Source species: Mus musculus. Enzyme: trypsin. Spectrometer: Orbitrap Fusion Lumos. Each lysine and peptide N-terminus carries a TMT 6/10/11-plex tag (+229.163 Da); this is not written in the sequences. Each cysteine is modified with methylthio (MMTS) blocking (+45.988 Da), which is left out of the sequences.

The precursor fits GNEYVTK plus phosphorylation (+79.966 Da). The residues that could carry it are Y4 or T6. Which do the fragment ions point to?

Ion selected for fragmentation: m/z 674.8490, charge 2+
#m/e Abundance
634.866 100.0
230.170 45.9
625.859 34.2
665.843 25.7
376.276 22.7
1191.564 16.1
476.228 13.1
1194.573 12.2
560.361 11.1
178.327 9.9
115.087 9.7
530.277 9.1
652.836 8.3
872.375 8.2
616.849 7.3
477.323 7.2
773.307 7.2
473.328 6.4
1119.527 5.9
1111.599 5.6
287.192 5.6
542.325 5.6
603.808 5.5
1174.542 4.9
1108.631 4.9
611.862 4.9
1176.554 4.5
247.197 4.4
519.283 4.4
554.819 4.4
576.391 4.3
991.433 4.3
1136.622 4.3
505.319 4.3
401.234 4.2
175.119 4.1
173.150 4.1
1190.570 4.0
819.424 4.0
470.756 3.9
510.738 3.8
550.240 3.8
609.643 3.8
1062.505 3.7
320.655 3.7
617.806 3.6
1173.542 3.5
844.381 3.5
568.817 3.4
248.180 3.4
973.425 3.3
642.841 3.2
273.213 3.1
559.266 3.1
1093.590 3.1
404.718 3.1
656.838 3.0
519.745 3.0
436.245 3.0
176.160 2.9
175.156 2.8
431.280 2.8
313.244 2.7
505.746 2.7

Site = Y4; peptide = GNEY[Phospho]VTK. Ion(s) y2 at 477.323, b4 at 773.307 and b5 at 872.375: match for Y4, no match for T6.

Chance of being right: 99%
Assignments: y1 at 376.276, y2 at 477.323, y3 at 576.391, y4 at 819.424, y6 at 1062.505, b1 at 287.192, b2 at 401.234, b3 at 530.277, b4 at 773.307, b5 at 872.375, b6 at 973.425, a5 at 844.381, precursor-H3PO4++ at 625.859, precursor-H2O++ at 665.843, cleaved tag at 230.170